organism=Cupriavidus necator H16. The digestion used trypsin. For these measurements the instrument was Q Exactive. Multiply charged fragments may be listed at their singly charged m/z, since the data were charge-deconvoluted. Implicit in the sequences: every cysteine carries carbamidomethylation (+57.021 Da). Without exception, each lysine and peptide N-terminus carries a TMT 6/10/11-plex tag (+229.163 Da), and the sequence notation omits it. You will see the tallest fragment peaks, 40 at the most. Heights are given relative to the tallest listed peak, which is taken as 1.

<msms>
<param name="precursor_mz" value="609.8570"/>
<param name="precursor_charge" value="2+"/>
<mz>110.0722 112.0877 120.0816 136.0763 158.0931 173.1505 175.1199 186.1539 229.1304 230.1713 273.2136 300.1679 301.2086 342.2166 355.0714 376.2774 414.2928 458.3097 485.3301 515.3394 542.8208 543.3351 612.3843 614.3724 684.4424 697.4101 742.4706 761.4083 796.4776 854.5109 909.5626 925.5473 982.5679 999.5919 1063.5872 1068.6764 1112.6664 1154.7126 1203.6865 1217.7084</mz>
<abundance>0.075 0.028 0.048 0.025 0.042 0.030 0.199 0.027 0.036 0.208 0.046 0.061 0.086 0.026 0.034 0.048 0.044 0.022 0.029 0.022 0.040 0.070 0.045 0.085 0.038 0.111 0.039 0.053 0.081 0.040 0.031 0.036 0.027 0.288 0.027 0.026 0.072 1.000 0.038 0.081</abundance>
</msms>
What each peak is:
175.1199 → y1
458.3097 → y4
301.2086 → b1
414.2928 → b2
543.3351 → b3
614.3724 → b4
761.4083 → b5
158.0931 → y1-NH3
229.1304 → y2-NH3
342.2166 → y3-NH3
612.3843 → y6-CH4SO
854.5109 → y8-CH4SO
697.4101 → b5-CH4SO
796.4776 → b6-CH4SO
909.5626 → b7-CH4SO
273.2136 → a1
515.3394 → a3
112.0877 → immonium R-NH3
230.1713 → cleaved tag
Best match: ALEAM(+15.99)VLAR, 99%
Modified residues: oxidation on M5 | Monoisotopic mass: 1217.7005 Da | Cleavages seen: 6 of 8 | Termini: one end was not made by the enzyme | Order taken from the database: V6-A8